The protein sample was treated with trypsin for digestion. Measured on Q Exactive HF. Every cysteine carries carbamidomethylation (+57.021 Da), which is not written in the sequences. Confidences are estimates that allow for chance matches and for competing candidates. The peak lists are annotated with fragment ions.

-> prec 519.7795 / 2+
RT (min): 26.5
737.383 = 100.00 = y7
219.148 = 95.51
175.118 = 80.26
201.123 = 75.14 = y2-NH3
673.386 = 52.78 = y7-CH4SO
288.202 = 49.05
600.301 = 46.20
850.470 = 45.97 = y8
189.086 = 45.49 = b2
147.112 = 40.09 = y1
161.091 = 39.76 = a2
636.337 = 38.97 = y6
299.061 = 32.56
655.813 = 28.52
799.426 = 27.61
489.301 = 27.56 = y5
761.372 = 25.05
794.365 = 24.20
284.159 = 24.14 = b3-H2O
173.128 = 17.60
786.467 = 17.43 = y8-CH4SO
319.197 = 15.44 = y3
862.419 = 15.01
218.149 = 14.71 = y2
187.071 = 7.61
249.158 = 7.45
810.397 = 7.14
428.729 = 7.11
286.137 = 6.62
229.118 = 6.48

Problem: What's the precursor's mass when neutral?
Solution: 1037.544 Da. Working: subtract the proton mass 1.00728 from the m/z, then multiply by 2.

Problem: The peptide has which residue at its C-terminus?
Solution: Residue: lysine (K).

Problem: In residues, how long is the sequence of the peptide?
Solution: Number of residues: 10.

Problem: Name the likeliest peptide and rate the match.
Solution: TSLTM[Oxidation]GLTAK
P(correct): 0.99
Lower-ranked matches: nothing close

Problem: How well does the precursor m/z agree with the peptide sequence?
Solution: Referenced to the computed m/z of 519.7786, the error is +1.7 ppm.

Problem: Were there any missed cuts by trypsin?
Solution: None.

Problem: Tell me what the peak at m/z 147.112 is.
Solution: m/z 147.112 is due to y1, that is, the last residue (K), charge 1+.

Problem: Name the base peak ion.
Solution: m/z 737.383 is assigned as y7, that is, the last 7 residues (TMGLTAK), charge 1+.